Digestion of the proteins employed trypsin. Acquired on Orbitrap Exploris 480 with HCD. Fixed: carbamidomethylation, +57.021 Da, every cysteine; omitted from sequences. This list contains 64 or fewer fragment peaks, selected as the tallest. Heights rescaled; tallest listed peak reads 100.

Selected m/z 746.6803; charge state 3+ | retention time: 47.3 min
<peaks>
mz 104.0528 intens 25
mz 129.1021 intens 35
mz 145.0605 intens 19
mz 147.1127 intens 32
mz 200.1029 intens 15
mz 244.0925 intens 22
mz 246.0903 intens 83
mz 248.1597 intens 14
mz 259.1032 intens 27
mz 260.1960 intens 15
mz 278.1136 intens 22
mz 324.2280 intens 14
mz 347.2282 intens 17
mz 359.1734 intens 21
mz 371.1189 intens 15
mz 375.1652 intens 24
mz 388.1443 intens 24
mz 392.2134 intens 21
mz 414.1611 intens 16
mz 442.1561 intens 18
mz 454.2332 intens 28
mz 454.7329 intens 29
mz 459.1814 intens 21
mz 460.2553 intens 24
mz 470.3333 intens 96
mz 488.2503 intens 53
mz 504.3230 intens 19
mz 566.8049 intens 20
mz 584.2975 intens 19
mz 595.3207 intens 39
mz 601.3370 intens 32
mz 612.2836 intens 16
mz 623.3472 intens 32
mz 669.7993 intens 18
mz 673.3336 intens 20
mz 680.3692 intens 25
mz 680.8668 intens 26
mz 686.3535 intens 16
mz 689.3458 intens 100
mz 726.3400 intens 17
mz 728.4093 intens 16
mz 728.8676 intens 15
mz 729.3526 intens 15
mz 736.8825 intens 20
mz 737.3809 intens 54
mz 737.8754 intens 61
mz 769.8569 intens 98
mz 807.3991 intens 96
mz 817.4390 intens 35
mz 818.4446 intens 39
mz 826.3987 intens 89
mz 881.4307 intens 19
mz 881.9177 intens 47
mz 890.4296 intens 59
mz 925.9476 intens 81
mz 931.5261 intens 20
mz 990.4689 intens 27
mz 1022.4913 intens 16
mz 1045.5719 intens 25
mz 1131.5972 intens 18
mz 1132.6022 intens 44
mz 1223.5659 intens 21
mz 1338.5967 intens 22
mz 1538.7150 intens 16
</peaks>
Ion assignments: 147.1127 (y1), 595.3207 (y4), 807.3991 (y6), 1022.4913 (y8), 1223.5659 (y10), 612.2836 (y10 2+), 1338.5967 (y11), 669.7993 (y11 2+), 726.3400 (y12 2+), 1538.7150 (y13), 769.8569 (y13 2+), 826.3987 (y14 2+), 890.4296 (y15 2+), 925.9476 (y16 2+), 990.4689 (y17 2+), 145.0605 (b2), 259.1032 (b3), 388.1443 (b4), 459.1814 (b5), 129.1021 (y1-H2O), 881.4307 (y15-H2O 2+), 881.9177 (y15-NH3 2+), 371.1189 (b4-NH3), 442.1561 (b5-NH3), 200.1029 (internal-AQ), 244.0925 (internal-NE)
Match: SGNEAQISIDSNSQPDYREK [99%]
PTMs: none; Calculated mass: 2237.0196 Da; Explained intensity: 44%; Cleavages seen: 13 of 19; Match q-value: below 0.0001; Taxon: Bacteroides intestinalis; Observed mass: 2237.019 Da; Residues whose order the peaks leave open: S1-G2, S11-N12, S13-Q14, P15-D16, Y17-E19
Probably mixed in: MNLSNLKPAEGSTK (2+), giving 246.0903 (b2), 248.1597 (y2), 359.1734 (b3), 392.2134 (y4), 673.3336 (b6), 689.3458 (y7), 817.4390 (y8), 1131.5972 (y11)